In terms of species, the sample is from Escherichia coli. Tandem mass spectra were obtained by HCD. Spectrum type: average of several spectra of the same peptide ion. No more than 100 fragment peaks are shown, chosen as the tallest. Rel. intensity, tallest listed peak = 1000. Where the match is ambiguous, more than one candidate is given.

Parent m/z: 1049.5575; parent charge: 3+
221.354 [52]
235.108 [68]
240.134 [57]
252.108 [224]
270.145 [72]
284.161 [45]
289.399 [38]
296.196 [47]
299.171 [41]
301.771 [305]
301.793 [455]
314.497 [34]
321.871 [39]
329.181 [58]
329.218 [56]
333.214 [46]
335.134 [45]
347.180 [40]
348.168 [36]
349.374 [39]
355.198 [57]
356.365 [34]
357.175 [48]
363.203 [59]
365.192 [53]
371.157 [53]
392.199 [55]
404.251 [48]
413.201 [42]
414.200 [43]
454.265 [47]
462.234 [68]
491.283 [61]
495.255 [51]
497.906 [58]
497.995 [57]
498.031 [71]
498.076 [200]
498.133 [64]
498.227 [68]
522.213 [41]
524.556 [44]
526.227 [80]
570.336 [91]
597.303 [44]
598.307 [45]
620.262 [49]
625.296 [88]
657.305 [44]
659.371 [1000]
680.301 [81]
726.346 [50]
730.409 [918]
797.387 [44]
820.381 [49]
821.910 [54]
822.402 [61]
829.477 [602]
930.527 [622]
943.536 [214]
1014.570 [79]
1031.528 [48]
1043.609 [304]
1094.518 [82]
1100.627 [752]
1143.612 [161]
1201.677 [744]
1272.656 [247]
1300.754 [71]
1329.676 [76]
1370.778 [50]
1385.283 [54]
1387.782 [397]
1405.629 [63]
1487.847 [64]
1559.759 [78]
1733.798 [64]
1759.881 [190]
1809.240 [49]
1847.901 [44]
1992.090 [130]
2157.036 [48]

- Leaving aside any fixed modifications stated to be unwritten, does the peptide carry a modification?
  No modifications to list.

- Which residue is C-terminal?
  K, that is, lysine.

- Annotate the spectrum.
  y(3) +SVK 333.214, y(4) +A 404.251, y(5) +S 491.283, y(7) +PA 659.371, y(8) +A 730.409, y(9) +V 829.477, y(10) +T 930.527, y(11) +L 1043.609, y(12) +G 1100.627, y(13) +T 1201.677, y(14) +V 1300.754, y(15) +S 1387.782, b(6) 570.336, b(9) +PYL 943.536, b(10) +A 1014.570, b(11) +E 1143.612, b(12) +E 1272.656, b(13) +G 1329.676, b(15) +TE 1559.759, b(17) +TV 1759.881, b(3)-H2O 240.134, b(16)-H2O++ 821.910, b(16)-NH3++ 822.402, int. PASAS 414.200

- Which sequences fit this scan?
    ISGVGRPYLAEEGTETVSVTGLTVAPASASVK (prob. 99%)

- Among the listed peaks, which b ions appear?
  b6, b9, b10, b11, b12, b13, b15 and b17.

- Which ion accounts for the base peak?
  Ion y(7) is the peak at m/z 659.371: the last 7 residues (PASASVK), charge 1+.

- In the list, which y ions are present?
  y3, y4, y5, y7, y8, y9, y10, y11, y12, y13, y14 and y15.

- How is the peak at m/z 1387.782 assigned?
  m/z 1387.782, ion y(15), the last 15 residues (SVTGLTVAPASASVK), charge 1+.